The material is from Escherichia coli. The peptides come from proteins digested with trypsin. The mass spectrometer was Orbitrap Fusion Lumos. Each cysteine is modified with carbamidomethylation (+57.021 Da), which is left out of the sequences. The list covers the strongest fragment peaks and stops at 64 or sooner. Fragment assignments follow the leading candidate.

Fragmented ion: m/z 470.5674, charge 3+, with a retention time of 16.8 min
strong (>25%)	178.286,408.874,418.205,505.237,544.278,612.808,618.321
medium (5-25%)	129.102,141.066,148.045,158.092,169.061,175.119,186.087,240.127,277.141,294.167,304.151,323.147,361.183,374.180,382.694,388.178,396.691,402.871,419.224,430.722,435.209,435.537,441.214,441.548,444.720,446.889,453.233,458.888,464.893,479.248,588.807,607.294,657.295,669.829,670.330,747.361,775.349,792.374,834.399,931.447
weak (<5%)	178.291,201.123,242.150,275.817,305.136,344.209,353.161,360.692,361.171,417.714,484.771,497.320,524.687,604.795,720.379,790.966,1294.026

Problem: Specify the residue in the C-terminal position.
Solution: It is arginine (R).

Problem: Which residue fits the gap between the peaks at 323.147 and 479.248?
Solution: The difference is 156.101, which corresponds to arginine (R), residue mass 156.101.

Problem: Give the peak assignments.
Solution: y1 (175.119); y3 (361.183); y4 (418.205); y5 (505.237); y6 (618.321); y7 (747.361); y8 (834.399); y9 (931.447); y10^2 (544.278); y11^2 (612.808); y11^3 (408.874); y12^2 (669.829); y12^3 (446.889); b2 (186.087); b3 (323.147); b4 (479.248); b4^2 (240.127); b7 (792.374); b7^2 (396.691); b8^2 (453.233); b2-NH3 (169.061); b3-H2O (305.136); b7-NH3 (775.349); b7-NH3^2 (388.178); b8-NH3^2 (444.720); a2 (158.092); prec-NH3^3 (464.893); int. LS (201.123); int. HR (294.167); y12^2 isotope (670.330)

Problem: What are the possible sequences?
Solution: ANHRPSELSGGER (confidence 0.99)